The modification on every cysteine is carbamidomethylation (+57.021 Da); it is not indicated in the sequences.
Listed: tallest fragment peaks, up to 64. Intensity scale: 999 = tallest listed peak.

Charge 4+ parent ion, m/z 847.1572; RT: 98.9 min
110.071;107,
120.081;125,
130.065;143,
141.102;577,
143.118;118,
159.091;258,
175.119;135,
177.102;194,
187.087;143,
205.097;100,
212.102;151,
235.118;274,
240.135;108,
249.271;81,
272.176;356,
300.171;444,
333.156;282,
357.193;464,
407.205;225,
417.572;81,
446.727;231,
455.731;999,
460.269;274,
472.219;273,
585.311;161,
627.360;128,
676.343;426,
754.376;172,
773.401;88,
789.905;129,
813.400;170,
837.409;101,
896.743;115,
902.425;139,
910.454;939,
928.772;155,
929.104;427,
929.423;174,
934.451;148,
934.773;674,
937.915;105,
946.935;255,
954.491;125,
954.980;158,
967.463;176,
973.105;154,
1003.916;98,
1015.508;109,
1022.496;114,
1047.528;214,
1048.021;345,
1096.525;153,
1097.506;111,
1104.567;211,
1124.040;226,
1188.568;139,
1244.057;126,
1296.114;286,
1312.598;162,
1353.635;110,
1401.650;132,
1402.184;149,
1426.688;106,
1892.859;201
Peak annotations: 110.071 -> Imm-H | 159.091 -> Imm-W | 175.119 -> y1 | 212.102 -> int PN | 235.118 -> int PH | 272.176 -> a2 | 300.171 -> b2 | 357.193 -> b3 | 407.205 -> y6++ | 446.727 -> y7-H2O++ | 455.731 -> y7++ | 460.269 -> y3 | 472.219 -> int WGLD | 585.311 -> b5 | 676.343 -> y5 | 813.400 -> y6 | 910.454 -> y7 | 934.451 -> y23+++ | 1096.525 -> y9 | 1312.598 -> y11
Proposed peptides:
1) IWGLDPNSQEWQQLHQLTDADPHTDWVR (strong)
PTMs: none; Monoisotopic mass: 3384.5912 Da; Explained intensity: 45%; Bonds covered: 10 of 27; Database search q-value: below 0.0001; Species: Toxoplasma gondii

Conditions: The analysed material came from Toxoplasma gondii ME49. The study asks how formin 1 (FRM1) in Toxoplasma gondii is positioned at the parasite apex and regulated during the switch from intracellular replication to motility. Proteins bound to beads, likely co-purifying with FRM1, were identified by mass spectrometry; this revealed a complex with a protein methyltransferase. Sample details: strain: ME49; extract: in-gel tryptic digest. Enzyme used for proteolysis: trypsin. Measured on Orbitrap Eclipse.